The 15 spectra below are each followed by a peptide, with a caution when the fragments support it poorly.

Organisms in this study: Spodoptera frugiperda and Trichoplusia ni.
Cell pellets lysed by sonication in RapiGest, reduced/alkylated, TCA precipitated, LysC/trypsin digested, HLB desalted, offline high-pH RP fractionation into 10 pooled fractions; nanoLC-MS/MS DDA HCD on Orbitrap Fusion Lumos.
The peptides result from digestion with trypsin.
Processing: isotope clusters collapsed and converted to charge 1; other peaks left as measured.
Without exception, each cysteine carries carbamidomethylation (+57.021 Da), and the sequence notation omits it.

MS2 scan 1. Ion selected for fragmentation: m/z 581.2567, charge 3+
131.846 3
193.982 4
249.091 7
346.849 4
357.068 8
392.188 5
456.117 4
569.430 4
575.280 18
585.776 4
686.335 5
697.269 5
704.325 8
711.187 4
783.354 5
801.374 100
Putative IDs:
1. TM(ox)WFDLMPETSPRD 0.90
Peak annotations: 249.091: b2, 392.188: y7-H2O++, 575.280: y5, 697.269: b5, 704.325: y6, 783.354: y7-H2O, 801.374: y7

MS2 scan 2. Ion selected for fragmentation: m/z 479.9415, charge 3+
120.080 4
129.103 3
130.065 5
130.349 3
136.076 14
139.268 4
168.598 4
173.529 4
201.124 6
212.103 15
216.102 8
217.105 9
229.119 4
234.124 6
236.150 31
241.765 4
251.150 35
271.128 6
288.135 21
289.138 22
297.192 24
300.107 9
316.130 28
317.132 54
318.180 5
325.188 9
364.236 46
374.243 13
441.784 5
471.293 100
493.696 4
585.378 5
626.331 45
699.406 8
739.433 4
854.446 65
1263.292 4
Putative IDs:
1. LHLFDIDIPGGIK 0.99
Peak annotations: 120.080: Imm-F, 129.103: y1-H2O, 201.124: internal-DI-CO, 212.103: internal-PGG, 229.119: internal-DI, 236.150: y5++, 251.150: b2, 325.188: internal-IPGG, 364.236: b3, 374.243: y4, 471.293: y5, 626.331: b5, 699.406: y7, 854.446: b7

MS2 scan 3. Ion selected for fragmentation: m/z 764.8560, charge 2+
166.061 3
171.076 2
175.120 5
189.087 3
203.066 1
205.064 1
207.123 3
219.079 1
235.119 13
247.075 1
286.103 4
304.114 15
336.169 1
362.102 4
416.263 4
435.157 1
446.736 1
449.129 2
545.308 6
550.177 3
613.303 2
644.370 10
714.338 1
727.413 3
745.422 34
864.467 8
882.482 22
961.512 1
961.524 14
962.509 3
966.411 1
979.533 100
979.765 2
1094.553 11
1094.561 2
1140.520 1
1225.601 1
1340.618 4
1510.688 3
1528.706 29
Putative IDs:
1. TSDMDPHTVEQLR 0.99
Peak annotations: 171.076: b2-H2O, 175.120: y1, 189.087: b2, 203.066: internal-SD, 207.123: internal-PH-CO, 219.079: internal-DM-CO, 235.119: internal-PH, 247.075: internal-DM, 286.103: b3-H2O, 304.114: b3, 336.169: internal-PHT, 362.102: internal-DMD, 416.263: y3, 435.157: b4, 545.308: y4, 550.177: b5, 613.303: y10++, 644.370: y5, 714.338: y12++, 727.413: y6-H2O, 745.422: y6, 864.467: y7-H2O, 882.482: y7, 961.524: y8-H2O, 962.509: y8-NH3, 966.411: b9-H2O, 979.533: y8, 1094.561: y9, 1225.601: y10, 1340.618: y11, 1528.706: p

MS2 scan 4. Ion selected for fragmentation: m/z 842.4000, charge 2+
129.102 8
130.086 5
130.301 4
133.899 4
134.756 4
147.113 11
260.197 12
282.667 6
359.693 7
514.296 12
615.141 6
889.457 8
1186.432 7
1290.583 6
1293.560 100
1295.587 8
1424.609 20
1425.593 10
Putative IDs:
1. (ac)-TTIRPFMCEDMLK 0.90
Peak annotations: 129.102: y1-H2O, 130.086: y1-NH3, 147.113: y1, 260.197: y2, 514.296: b4, 889.457: b7, 1293.560: b10, 1424.609: b11

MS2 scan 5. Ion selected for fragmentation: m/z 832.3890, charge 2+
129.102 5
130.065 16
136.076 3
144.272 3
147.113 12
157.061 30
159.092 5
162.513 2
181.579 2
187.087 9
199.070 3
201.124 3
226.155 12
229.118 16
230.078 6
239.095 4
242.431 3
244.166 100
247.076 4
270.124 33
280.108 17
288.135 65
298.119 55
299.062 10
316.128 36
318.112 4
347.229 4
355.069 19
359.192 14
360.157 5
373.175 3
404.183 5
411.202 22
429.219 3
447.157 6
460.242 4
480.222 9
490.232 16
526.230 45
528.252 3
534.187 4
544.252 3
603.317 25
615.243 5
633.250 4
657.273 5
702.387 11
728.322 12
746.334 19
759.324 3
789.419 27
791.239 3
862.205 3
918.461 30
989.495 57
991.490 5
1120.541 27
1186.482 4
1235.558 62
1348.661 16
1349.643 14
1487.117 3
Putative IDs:
1. EWLDMAESVLMDPK 0.99
Peak annotations: 129.102: y1-H2O, 147.113: y1, 159.092: Imm-W, 201.124: internal-LD-CO, 226.155: y2-H2O, 229.118: internal-LD, 244.166: y2, 247.076: internal-DM, 288.135: a2, 298.119: b2-H2O, 316.128: b2, 318.112: internal-DMA, 359.192: y3, 360.157: internal-LDM, 411.202: b3-H2O, 429.219: b3, 447.157: internal-DMAE, 490.232: y4, 526.230: b4-H2O, 603.317: y5, 657.273: b5-H2O, 702.387: y6, 789.419: y7, 918.461: y8, 989.495: y9, 1120.541: y10, 1235.558: y11, 1348.661: y12

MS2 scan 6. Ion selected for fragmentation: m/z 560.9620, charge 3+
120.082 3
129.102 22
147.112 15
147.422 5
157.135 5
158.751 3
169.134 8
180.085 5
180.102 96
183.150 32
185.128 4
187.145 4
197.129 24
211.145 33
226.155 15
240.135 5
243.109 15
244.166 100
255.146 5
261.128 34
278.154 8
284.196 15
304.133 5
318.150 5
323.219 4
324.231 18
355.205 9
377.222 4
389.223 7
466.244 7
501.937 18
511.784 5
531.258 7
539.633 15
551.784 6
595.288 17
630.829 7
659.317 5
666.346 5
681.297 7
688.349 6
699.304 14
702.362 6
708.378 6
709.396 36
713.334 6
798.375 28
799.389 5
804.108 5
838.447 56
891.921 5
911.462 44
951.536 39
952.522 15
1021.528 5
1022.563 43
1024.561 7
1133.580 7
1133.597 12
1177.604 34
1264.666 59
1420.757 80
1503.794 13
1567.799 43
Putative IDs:
1. LM(ox)GVNQAIEHNTLPK 0.99
Peak annotations: 129.102: y1-H2O, 147.112: y1, 157.135: internal-AI-CO, 183.150: internal-LP-CO, 185.128: internal-AI, 197.129: b2-CH4SO, 211.145: internal-LP, 226.155: y2-H2O, 243.109: internal-NQ, 244.166: y2, 261.128: b2, 304.133: internal-M(ox)GV, 318.150: b3, 355.205: y6++, 466.244: internal-HNTL, 511.784: y9++, 531.258: b5, 539.633: p-CH4SO+++, 659.317: b6, 702.362: y13-NH3++, 709.396: y6, 713.334: b7-NH3, 838.447: y7, 951.536: y8, 1022.563: y9, 1133.597: y10-NH3, 1264.666: y11, 1420.757: y13, 1503.794: y14-CH4SO, 1567.799: y14

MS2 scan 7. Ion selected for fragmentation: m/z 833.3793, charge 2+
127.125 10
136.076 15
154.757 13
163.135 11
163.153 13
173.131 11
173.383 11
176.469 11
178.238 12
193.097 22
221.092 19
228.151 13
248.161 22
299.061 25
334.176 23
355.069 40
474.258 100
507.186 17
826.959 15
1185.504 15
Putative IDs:
1. GYIFNEM(ox)SSFPETK 0.90
Peak annotations: 136.076: Imm-Y, 193.097: a2, 221.092: b2, 248.161: y2, 334.176: b3, 474.258: y4, 1185.504: y10

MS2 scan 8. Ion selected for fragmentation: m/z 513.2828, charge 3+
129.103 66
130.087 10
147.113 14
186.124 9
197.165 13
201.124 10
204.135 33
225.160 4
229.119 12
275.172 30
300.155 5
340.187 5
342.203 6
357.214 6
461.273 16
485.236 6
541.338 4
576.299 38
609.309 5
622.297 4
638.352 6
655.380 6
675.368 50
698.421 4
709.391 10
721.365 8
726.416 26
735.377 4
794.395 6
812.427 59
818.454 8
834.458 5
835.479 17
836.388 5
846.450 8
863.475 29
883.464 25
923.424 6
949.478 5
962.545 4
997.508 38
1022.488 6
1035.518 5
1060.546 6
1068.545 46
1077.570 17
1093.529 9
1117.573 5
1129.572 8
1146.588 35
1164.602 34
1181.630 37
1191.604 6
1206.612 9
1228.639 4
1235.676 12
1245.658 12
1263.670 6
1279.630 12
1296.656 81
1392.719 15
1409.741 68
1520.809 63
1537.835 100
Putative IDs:
1. KLDLANAHVDSVAGK 0.99
Peak annotations: 129.103: y1-H2O, 130.087: y1-NH3, 147.113: y1, 186.124: y2-H2O, 201.124: internal-LD-CO, 204.135: y2, 225.160: b2-NH3, 229.119: internal-LD, 275.172: y3, 300.155: internal-DLA, 340.187: b3-NH3, 342.203: internal-LDL, 357.214: b3, 461.273: y5, 541.338: b5, 576.299: y6, 638.352: b6-NH3, 655.380: b6, 675.368: y7, 698.421: a7, 709.391: b7-NH3, 726.416: b7, 812.427: y8, 835.479: a8, 846.450: b8-NH3, 863.475: b8, 883.464: y9, 962.545: b9, 997.508: y10, 1060.546: b10-NH3, 1068.545: y11, 1077.570: b10, 1146.588: b11-H2O, 1164.602: b11, 1181.630: y12, 1235.676: a12, 1245.658: b12-H2O, 1263.670: b12, 1279.630: y13-NH3, 1296.656: y13, 1392.719: y14-NH3, 1409.741: y14, 1537.835: p

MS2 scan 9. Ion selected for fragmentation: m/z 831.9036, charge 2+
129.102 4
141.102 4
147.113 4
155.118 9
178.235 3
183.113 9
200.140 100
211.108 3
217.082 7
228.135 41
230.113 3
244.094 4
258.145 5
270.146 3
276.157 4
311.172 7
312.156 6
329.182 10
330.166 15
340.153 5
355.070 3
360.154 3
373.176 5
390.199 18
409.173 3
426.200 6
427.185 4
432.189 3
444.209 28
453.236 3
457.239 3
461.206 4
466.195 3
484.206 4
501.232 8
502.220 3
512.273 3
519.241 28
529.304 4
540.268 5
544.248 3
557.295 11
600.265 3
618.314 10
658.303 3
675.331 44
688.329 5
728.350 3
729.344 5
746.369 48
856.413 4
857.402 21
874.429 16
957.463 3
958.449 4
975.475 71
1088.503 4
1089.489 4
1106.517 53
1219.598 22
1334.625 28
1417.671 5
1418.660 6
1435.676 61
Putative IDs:
1. NITDLMTQAGVENEK 0.99
Peak annotations: 129.102: y1-H2O, 147.113: y1, 200.140: a2, 211.108: b2-NH3, 217.082: internal-TD, 228.135: b2, 230.113: internal-TQ, 244.094: internal-EN, 258.145: y2-H2O, 276.157: y2, 311.172: b3-H2O, 312.156: b3-NH3, 329.182: b3, 330.166: internal-ITD, 373.176: y3-NH3, 390.199: y3, 426.200: b4-H2O, 427.185: b4-NH3, 432.189: internal-MTQA, 444.209: b4, 461.206: internal-TDLM, 501.232: y4-H2O, 502.220: y4-NH3, 519.241: y4, 540.268: b5-NH3, 557.295: b5, 618.314: y5, 658.303: y6-NH3, 675.331: y6, 688.329: b6, 728.350: y7-H2O, 729.344: y7-NH3, 746.369: y7, 856.413: y8-H2O, 857.402: y8-NH3, 874.429: y8, 957.463: y9-H2O, 958.449: y9-NH3, 975.475: y9, 1088.503: y10-H2O, 1089.489: y10-NH3, 1106.517: y10, 1219.598: y11, 1334.625: y12, 1417.671: y13-H2O, 1418.660: y13-NH3, 1435.676: y13

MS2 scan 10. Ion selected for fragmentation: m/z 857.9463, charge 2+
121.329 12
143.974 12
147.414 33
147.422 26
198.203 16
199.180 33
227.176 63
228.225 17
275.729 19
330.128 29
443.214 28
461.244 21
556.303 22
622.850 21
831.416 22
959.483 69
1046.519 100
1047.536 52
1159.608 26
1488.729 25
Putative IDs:
1. IIEEAISGALQEAENK 0.90
Peak annotations: 199.180: a2, 227.176: b2, 443.214: y8-NH3++, 461.244: y4, 556.303: b5, 831.416: y7, 959.483: y9, 1046.519: y10, 1159.608: y11, 1488.729: y14

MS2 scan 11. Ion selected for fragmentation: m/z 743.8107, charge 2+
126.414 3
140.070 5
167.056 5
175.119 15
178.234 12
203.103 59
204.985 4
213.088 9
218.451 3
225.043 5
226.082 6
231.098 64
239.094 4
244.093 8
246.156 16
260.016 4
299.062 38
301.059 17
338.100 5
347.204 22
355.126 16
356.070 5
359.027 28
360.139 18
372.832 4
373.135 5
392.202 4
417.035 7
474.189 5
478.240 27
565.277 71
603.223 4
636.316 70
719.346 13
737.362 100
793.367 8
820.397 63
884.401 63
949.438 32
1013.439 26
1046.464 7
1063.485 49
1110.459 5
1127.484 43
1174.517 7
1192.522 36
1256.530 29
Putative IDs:
1. TEENEM(ox)TASMTAR 0.99
Peak annotations: 175.119: y1, 203.103: a2, 213.088: b2-H2O, 226.082: internal-EN-H2O, 231.098: b2, 244.093: internal-EN, 246.156: y2, 347.204: y3, 355.126: internal-EEN-H2O, 360.139: b3, 373.135: internal-EEN, 474.189: b4, 478.240: y4, 565.277: y5, 603.223: b5, 636.316: y6, 719.346: y7-H2O, 737.362: y7, 820.397: y8-CH4SO, 884.401: y8, 949.438: y9-CH4SO, 1013.439: y9, 1063.485: y10-CH4SO, 1110.459: y10-NH3, 1127.484: y10, 1192.522: y11-CH4SO, 1256.530: y11

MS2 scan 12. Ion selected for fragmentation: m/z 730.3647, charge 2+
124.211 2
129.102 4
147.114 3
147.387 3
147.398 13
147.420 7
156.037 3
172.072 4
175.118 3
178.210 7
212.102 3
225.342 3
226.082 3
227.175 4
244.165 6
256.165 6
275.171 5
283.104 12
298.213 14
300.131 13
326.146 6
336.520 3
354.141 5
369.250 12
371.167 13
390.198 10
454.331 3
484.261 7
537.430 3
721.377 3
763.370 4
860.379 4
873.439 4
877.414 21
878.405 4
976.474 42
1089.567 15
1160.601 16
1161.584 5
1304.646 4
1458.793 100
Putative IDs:
1. GNQALVNMEIDGAK 0.99
Peak annotations: 129.102: y1-H2O, 147.114: y1, 172.072: b2, 275.171: y3, 283.104: b3-NH3, 300.131: b3, 354.141: b4-NH3, 371.167: b4, 390.198: y4, 763.370: y7, 860.379: y8-NH3, 877.414: y8, 976.474: y9, 1089.567: y10, 1160.601: y11

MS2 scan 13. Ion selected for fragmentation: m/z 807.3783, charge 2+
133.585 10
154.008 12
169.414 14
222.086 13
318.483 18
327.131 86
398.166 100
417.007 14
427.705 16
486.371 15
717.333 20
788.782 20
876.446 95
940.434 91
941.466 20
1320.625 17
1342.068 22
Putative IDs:
1. (pyro)-QSQAYIPFSLM(ox)DSK 0.60
Peak annotations: 327.131: b3, 398.166: b4, 876.446: y8-CH4SO, 940.434: y8

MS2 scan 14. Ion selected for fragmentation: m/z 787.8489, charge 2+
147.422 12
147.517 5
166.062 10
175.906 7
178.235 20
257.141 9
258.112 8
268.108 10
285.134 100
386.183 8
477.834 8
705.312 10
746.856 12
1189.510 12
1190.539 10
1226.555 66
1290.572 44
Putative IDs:
1. FHTTEM(ox)VNSSYSR 0.60
Peak annotations: 257.141: a2, 285.134: b2, 386.183: b3, 705.312: y12-H2O++, 1189.510: y10, 1290.572: y11

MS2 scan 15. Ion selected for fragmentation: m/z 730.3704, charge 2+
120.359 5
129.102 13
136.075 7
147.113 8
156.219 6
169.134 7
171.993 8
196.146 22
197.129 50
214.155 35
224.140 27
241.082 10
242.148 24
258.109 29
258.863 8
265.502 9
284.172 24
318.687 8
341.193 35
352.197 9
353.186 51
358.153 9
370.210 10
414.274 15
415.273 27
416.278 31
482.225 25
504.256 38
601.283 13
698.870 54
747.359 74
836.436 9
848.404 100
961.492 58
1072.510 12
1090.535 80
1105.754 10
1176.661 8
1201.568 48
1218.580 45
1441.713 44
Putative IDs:
1. QLQELTGWYGHK 0.99
Peak annotations: 129.102: y1-H2O, 136.075: Imm-Y, 147.113: y1, 214.155: a2, 224.140: b2-H2O, 242.148: b2, 258.109: internal-QE, 284.172: y2, 341.193: y3, 352.197: b3-H2O, 353.186: b3-NH3, 358.153: internal-YGH, 370.210: b3, 482.225: b4-NH3, 504.256: y4, 601.283: y10-NH3++, 747.359: y6, 848.404: y7, 961.492: y8, 1072.510: y9-H2O, 1090.535: y9, 1201.568: y10-NH3, 1218.580: y10